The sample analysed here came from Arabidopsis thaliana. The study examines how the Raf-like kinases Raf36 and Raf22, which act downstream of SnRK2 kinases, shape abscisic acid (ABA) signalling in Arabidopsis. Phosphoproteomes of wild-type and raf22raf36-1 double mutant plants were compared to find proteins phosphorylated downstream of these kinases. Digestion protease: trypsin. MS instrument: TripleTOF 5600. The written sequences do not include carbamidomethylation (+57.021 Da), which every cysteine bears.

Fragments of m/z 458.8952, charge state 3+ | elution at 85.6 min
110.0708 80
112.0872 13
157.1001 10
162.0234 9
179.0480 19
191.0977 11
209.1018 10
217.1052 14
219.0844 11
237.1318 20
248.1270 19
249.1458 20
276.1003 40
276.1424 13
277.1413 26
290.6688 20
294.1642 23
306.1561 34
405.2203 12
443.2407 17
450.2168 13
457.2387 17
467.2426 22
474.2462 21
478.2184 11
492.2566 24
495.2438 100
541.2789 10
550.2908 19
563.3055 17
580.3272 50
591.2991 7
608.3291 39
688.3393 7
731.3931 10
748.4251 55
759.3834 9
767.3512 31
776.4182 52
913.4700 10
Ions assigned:
- b4, 495.2438
- imm. H, 110.0708
- a7, 748.4251
- b7, 776.4182
- a5, 580.3272
- y2, 276.1003
- b5, 608.3291
- int PAH, 306.1561
- y7, 767.3512
- b2-NH3, 277.1413
- int PAHVS, 492.2566
- b2, 294.1642
- b4(2+), 248.1270
- y1, 179.0480
- b10(2+), 550.2908
- b8(2+), 457.2387
- imm. R-NH3, 112.0872
- b4-NH3, 478.2184
- b10-H2O(2+), 541.2789
- int AH, 209.1018
- b8, 913.4700
- b7-NH3, 759.3834
- b5-NH3, 591.2991
- b6-NH3, 688.3393
First choice: RHSNIPAHVSPC - 99%
Molecular formula: C57H91N21O17S | Intensity explained: 75% | Bond coverage: 7 of 11 | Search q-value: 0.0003 | Observed mass: 1373.664 Da | Specificity: one end was not made by the enzyme | Order not shown by the fragments: R1-H2, S3-N4, P6-A7, V9-S10